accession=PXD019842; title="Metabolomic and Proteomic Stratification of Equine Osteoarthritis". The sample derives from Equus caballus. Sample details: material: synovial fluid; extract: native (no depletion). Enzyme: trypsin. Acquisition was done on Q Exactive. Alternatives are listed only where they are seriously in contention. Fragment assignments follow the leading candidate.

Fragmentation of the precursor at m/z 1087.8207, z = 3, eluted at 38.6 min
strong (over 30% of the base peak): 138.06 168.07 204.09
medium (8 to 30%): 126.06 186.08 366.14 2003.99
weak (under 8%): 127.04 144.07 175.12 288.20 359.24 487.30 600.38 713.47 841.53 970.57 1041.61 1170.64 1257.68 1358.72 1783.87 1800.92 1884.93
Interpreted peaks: HexNAc fragment 138.06, HexNAc fragment 144.07, HexNAc-2H2O 168.07, y1 175.12, HexNAc-H2O 186.08, HexNAc 204.09, y2 288.20, y3 359.24, HexHexNAc 366.14, y4 487.30, y5 600.38, y6 713.47, y7 841.53, y8 970.57, y9 1041.61, y10 1170.64, y11 1257.68, y12 1358.72, Y0 1800.92, Y1 2003.99
Assignment: AEN[Glycan:HexNAc4Hex4]QTSEAEQLIQAIR - 0.90
PTMs: an N-glycan of composition HexNAc4Hex4 on N3; Elemental formula: C130H217N27O69; Theoretical neutral mass: 3260.4301 Da; Precursor mass error: +3.1 ppm; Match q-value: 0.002; Protein match: Fibrinogen gamma chain (FGG, F6W2Y1); Location: 76-91; Organism: Equus caballus; Measured neutral mass: 3260.440 Da; Order not shown by the fragments: A1-Q4